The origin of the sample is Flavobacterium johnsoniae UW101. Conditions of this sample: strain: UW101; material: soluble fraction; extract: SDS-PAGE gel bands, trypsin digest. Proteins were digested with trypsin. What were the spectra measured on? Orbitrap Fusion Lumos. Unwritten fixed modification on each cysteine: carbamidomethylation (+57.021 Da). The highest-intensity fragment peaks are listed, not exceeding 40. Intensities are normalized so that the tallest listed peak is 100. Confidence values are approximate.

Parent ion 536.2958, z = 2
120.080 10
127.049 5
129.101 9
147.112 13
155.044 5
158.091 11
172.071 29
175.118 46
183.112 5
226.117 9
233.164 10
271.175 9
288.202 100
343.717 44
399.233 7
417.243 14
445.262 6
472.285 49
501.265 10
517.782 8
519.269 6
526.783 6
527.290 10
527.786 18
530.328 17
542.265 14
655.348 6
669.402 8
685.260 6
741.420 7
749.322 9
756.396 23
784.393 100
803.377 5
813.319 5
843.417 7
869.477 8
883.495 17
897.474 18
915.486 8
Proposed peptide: GNVDRIELR (very strong)
Mods: none | Error: -5.8 ppm | Organism: Flavobacterium johnsoniae | Measured neutral mass: 1070.577 Da
Interpreted peaks:
120.080 10 unassigned
127.049 5 unassigned
129.101 9 unassigned
147.112 13 unassigned
155.044 5 b2-NH3+
158.091 11 y1-NH3+
172.071 29 b2+
175.118 46 y1+
183.112 5 unassigned
226.117 9 unassigned
233.164 10 unassigned
271.175 9 y2-NH3+
288.202 100 y2+
343.717 44 y5++
399.233 7 y3-H2O+
417.243 14 y3+
445.262 6 unassigned
472.285 49 unassigned
501.265 10 unassigned
517.782 8 unassigned
519.269 6 unassigned
526.783 6 unassigned
527.290 10 p-H2O++
527.786 18 p-NH3++
530.328 17 y4+
542.265 14 b5+
655.348 6 b6+
669.402 8 y5-NH3+
685.260 6 unassigned
741.420 7 unassigned
749.322 9 unassigned
756.396 23 a7+
784.393 100 b7+
803.377 5 unassigned
813.319 5 unassigned
843.417 7 unassigned
869.477 8 a8+
883.495 17 y7-NH3+
897.474 18 b8+
915.486 8 unassigned